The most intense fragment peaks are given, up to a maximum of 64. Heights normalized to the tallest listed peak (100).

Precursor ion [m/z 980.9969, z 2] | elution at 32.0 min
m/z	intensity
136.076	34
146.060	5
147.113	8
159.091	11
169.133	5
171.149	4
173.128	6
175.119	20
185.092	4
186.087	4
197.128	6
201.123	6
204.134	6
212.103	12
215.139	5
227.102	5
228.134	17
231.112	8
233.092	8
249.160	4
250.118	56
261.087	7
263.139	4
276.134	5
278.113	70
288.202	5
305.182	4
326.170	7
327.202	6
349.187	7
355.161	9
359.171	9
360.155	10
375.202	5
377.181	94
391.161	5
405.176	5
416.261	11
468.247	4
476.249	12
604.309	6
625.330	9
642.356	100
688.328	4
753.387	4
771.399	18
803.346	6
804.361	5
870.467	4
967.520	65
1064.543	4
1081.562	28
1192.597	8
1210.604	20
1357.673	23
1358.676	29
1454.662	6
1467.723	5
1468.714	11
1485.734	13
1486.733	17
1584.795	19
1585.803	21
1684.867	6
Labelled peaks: 136.08 -> immonium Y | 169.13 -> int(PV-CO) | 175.12 -> y1 | 197.13 -> int(PV) | 212.10 -> int(NP) | 227.10 -> int(EP) | 228.13 -> int(VQ) | 250.12 -> a2 | 261.09 -> b2-NH3 | 263.14 -> int(YV) | 276.13 -> int(QF) | 278.11 -> b2 | 288.20 -> y2 | 326.17 -> int(PVE) | 327.20 -> int(VVQ) | 349.19 -> a3 | 355.16 -> int(PEQ) | 359.17 -> b3-H2O | 360.16 -> b3-NH3 | 375.20 -> int(VQF) | 377.18 -> b3 | 391.16 -> int(FEN) | 405.18 -> int(QFE) | 416.26 -> y3 | 468.25 -> int(PEQI) | 476.25 -> b4 | 604.31 -> b5 | 625.33 -> y5-NH3 | 642.36 -> y5 | 753.39 -> y6-H2O | 771.40 -> y6 | 870.47 -> y7 | 967.52 -> y8 | 1064.54 -> y9-NH3 | 1081.56 -> y9 | 1192.60 -> y10-H2O | 1210.60 -> y10 | 1357.67 -> y11 | 1358.68 -> y11 isotope | 1467.72 -> y12-H2O | 1468.71 -> y12-NH3 | 1485.73 -> y12 | 1486.73 -> y12 isotope | 1584.80 -> y13 | 1585.80 -> y13 isotope
Leading candidate: NYVVQFENPVEPEQIR (very high)
Theoretical neutral mass: 1959.9690 Da
Mass error: +5.2 ppm
Matched intensity: 88%
Neutral mass: 1959.979 Da

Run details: The peptides come from proteins digested with trypsin. Data were collected with HCD fragmentation on Q Exactive.